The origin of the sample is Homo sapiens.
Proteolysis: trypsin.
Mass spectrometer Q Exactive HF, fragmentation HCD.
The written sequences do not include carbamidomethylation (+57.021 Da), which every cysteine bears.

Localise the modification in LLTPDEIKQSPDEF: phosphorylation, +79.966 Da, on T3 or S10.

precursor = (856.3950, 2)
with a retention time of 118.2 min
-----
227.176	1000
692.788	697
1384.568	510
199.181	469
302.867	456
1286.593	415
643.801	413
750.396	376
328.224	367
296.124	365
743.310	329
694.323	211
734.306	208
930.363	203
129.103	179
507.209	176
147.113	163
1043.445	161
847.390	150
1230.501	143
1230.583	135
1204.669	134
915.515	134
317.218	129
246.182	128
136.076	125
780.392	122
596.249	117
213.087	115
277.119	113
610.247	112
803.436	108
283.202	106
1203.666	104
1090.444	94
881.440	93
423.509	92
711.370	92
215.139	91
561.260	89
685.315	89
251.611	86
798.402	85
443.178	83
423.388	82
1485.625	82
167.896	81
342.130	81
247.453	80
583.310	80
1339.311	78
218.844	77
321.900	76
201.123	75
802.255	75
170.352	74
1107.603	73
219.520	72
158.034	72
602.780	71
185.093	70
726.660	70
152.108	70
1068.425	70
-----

S10, not T3, is consistent with b3 at 328.224, y11 2+ at 692.788 and y11 at 1384.568. Position of the modification: S10. Written out: LLTPDEIKQS[Phospho]PDEF.

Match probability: 0.99
Fragment annotation:
- 507.209: y4
- 930.363: y7
- 1043.445: y8
- 1384.568: y11
- 692.788: y11 2+
- 1485.625: y12
- 743.310: y12 2+
- 227.176: b2
- 328.224: b3
- 277.119: y2-H2O
- 1286.593: y11-H3PO4
- 643.801: y11-H3PO4 2+
- 694.323: y12-H3PO4 2+
- 734.306: y12-H2O 2+
- 1107.603: b10-H3PO4
- 1204.669: b11-H3PO4
- 199.181: a2
- 847.390: parent-H2O 2+
- 185.093: int. PD-CO
- 213.087: int. PD
- 215.139: int. LT
- 342.130: int. PDE
- 443.178: int. TPDE
- 583.310: int. PDEIK
- 711.370: int. PDEIKQ